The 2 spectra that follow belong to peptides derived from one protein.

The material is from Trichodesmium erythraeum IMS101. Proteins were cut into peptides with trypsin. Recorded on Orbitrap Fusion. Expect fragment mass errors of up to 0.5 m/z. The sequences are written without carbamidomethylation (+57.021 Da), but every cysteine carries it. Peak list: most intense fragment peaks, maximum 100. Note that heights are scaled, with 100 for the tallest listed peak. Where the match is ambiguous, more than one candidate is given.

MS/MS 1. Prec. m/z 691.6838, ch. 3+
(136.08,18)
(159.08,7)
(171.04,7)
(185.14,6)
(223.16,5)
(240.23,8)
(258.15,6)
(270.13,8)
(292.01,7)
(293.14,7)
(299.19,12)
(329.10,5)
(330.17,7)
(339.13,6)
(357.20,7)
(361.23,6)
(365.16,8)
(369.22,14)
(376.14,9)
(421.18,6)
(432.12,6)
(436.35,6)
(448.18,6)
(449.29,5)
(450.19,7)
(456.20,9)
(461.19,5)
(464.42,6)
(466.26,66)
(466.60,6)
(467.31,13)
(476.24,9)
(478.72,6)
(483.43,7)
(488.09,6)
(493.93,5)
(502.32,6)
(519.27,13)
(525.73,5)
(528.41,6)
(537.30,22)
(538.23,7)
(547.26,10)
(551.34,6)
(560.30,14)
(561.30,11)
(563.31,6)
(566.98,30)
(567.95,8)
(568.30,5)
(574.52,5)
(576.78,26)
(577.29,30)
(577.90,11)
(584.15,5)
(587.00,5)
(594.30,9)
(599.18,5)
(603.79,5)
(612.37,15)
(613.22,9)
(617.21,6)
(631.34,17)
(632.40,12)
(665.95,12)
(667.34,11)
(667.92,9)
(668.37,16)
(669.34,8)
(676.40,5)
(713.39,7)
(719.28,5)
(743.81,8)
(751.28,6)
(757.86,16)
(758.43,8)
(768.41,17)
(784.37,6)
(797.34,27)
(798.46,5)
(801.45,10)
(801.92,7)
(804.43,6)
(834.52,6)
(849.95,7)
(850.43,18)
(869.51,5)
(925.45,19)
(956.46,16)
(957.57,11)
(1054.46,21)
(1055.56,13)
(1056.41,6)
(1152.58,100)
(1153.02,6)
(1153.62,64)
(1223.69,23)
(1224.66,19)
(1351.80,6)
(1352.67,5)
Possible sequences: {"VSTSPSYQAPVSTHAGINTR": "99%"}
Peak assignments: y5 at 560.30, y6 at 631.34, y7 at 768.41, y8 at 869.51, y9 at 956.46, y9^2 at 478.72, y10^2 at 528.41, y11 at 1152.58, y11^2 at 577.29, y12 at 1223.69, y12^2 at 612.37, y13 at 1351.80, y13^2 at 676.40, y15^2 at 801.45, y16^2 at 849.95, y16^3 at 566.98, b8 at 850.43, y2-18 at 258.15, y10-18^2 at 519.27, y13-18^2 at 667.34, b3-18 at 270.13, b4-18 at 357.20, a2 at 159.08, y14^2 or b15^2 at 757.86, imm(Y) at 136.08, y9 M+1 at 957.57, y12 M+1 at 1224.66, y13 M+1 at 1352.67

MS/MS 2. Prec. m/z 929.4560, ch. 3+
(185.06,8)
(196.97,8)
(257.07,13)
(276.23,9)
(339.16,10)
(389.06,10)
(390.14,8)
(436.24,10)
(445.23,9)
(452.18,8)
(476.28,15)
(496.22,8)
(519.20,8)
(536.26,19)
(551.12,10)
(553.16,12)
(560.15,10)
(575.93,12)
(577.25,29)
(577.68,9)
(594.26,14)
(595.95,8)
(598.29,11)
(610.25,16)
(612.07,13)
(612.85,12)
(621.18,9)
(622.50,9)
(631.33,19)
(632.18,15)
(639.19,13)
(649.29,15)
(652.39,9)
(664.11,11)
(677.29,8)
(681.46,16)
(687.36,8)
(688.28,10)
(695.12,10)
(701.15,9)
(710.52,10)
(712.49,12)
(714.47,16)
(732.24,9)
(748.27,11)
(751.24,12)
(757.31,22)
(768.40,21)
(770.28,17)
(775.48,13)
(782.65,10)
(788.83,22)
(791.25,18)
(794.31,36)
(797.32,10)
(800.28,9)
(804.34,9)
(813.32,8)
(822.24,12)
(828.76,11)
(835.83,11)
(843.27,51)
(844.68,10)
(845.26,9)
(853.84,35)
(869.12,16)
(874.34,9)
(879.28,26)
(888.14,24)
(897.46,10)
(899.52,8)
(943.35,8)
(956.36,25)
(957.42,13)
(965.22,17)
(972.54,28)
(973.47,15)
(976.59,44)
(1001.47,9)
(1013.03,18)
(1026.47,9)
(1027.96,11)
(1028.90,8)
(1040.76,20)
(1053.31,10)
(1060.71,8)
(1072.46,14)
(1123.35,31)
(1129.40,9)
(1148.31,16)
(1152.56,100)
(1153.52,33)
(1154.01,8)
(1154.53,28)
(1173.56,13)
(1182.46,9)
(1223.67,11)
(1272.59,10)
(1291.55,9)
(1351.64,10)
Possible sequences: {"SPIQQCVSTSPSYQAPVSTHAGINTR": "99%"}
Peak assignments: y2 at 276.23, y3 at 390.14, y6 at 631.33, y7 at 768.40, y9 at 956.36, y11 at 1152.56, y12 at 1223.67, y13 at 1351.64, b2 at 185.06, b7 at 813.32, b9 at 1001.47, b12 at 1272.59, b5-18 at 536.26, y9 M+1 at 957.42, y11 M+1 at 1153.52

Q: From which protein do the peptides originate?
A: Carboxysome assembly protein CcmM (Tery_3849, Q10XY3).

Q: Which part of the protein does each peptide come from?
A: SPIQQCVSTSPSYQAPVSTHAGINTR (434-459), VSTSPSYQAPVSTHAGINTR (440-459).

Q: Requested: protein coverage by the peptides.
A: Out of 672 residues, 26; that is 4%.